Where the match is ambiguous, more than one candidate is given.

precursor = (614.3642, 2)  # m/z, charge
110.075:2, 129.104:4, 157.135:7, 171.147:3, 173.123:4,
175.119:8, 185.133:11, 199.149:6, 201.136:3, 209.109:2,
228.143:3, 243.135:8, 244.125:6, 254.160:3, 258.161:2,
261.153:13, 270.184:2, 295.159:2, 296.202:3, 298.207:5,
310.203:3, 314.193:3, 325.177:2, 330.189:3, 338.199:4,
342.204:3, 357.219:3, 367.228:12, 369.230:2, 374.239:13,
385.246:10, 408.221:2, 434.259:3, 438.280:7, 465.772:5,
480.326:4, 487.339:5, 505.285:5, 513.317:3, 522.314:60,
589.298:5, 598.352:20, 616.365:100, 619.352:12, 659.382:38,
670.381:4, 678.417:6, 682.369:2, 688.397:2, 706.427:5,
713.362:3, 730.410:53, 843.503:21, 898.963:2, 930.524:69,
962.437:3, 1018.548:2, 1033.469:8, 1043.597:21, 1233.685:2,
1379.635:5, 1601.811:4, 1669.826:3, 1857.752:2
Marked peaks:
| m/z | ion |
|---|---|
| 930.52 | y8 |
| 522.31 | y4 |
| 730.41 | y6 |
| 659.38 | y5 |
| 843.50 | y7 |
| 1043.60 | y9 |
| 367.23 | b4-H2O |
| 385.25 | b4 |
| 175.12 | y1 |
| 157.14 | a2 |
| 298.21 | b3 |
| 706.43 | b7 |
| 505.29 | y4-NH3 |
| 465.77 | y8 2+ |
| 480.33 | b5-H2O |
| 330.19 | y5 2+ |
Candidates, best first:
* ALISIAHPLHR (confident, 99%)
Modified residues: none | Calculated monoisotopic mass: 1226.7248 Da | Precursor mass error: -8.9 ppm | Explained intensity: 51% | Bonds covered: 7 of 10 | Precursor neutral mass: 1226.714 Da | Order not shown by the fragments: A1-L2, P8-H10

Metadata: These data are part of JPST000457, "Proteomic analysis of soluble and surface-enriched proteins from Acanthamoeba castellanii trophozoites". Sample conditions: organism: Acanthamoeba castellanii; material: trophozoite cells; method: SDS-PAGE gel bands, nanoESI LC-MS/MS. Proteolysis was carried out with trypsin.